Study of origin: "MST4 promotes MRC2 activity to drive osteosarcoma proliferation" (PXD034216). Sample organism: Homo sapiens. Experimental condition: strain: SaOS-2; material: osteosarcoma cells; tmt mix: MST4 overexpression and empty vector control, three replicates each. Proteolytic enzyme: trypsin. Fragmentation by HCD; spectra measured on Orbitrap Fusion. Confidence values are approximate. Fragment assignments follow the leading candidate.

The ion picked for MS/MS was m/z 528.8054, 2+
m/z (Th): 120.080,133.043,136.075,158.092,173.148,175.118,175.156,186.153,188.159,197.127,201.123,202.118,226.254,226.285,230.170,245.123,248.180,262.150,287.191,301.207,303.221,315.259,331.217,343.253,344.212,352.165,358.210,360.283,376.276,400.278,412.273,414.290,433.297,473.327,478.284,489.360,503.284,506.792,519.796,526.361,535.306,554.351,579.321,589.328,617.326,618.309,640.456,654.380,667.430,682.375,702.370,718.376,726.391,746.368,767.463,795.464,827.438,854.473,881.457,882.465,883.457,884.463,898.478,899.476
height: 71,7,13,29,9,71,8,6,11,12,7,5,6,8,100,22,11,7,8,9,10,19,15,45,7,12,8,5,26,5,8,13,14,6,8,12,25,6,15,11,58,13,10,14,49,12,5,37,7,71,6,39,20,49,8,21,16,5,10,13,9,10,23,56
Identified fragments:
  120.08 imm F
  158.09 y1-NH3
  175.12 y1
  230.17 tag ion
  245.12 y2-NH3
  262.15 y2
  303.22 a1
  331.22 b1
  352.17 internal FGF
  358.21 y3-NH3
  478.28 b2
  519.80 p-H2O++
  535.31 b3
  579.32 y5
  654.38 a4
  682.38 b4
  726.39 y6
  767.46 a5
  795.46 b5
Candidates: {"(tmt)-TFGFLSR": 0.99}
Mods: a TMT 6/10/11-plex tag on the N-terminus
Elemental formula: C47[13C]4H78N11[15N]O12
Intensity explained: 47%
Backbone bonds with an ion: 6 of 6
Source protein: Transmembrane protein 186 (TMEM186, Q96B77)
Residues: 67-73
Neutral mass: 1055.596 Da
Order not shown by the fragments: none